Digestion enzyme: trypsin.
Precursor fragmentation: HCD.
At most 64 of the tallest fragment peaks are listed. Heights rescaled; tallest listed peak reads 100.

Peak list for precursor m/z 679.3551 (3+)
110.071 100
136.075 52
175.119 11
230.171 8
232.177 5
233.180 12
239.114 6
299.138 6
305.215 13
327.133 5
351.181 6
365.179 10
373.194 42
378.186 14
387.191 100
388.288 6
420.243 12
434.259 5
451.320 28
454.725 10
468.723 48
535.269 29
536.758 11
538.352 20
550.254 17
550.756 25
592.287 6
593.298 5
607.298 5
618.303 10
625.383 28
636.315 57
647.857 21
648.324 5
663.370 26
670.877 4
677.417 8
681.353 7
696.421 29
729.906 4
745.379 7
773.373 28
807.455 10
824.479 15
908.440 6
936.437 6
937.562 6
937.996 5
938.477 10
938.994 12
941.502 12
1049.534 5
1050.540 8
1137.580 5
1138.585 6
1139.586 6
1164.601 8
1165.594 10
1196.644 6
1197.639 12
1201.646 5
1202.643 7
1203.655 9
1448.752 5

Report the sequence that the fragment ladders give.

The uncharged mass of the precursor at m/z 679.3551 (3+) is 2035.043 Da.

y fragments, read from the C-terminus, starting with one water and one proton (19.018):
y1 451.320: +432.302 = K(+304.21)
y2 538.352: +87.032 = S
y3 625.383: +87.031 = S
y4 696.421: +71.038 = A
y5 824.479: +128.058 = Q
y6 937.562: +113.083 = L/I
Remaining mass between the last y ion and MH+: 1098.49 = a gap that this step does not resolve

Reading the b ions from the N-terminus, with a proton (1.007) as the start:
b1 420.243: +419.236 = D with the terminal +304.21
b2 535.269: +115.026 = D
b3 636.315: +101.046 = T
b4 773.373: +137.058 = H
b5 936.437: +163.064 = Y

Across the two ladders, b 936.437 to the complement of y 937.562: 163.06 = Y

[+304.2071]-DDTHYYIQASSK[+304.2071], calculated mass 2035.051 Da, is the peptide that was matched. These steps cannot tell L from I.

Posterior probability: 0.99
What each peak is:
mz,ion
110.07,imm. H
136.08,imm. Y
239.11,int TH
299.14,int YY-CO
305.22,cleaved tag
327.13,int YY
378.19,b(4)-H2O++
387.19,b(4)++
420.24,b(1)
451.32,y(1)
468.72,b(5)++
535.27,b(2)
538.35,y(2)
550.25,b(6)++
618.30,b(3)-H2O
625.38,y(3)
636.32,b(3)
696.42,y(4)
745.38,a(4)
773.37,b(4)
807.46,y(5)-NH3
824.48,y(5)
908.44,a(5)
936.44,b(5)
937.56,y(6)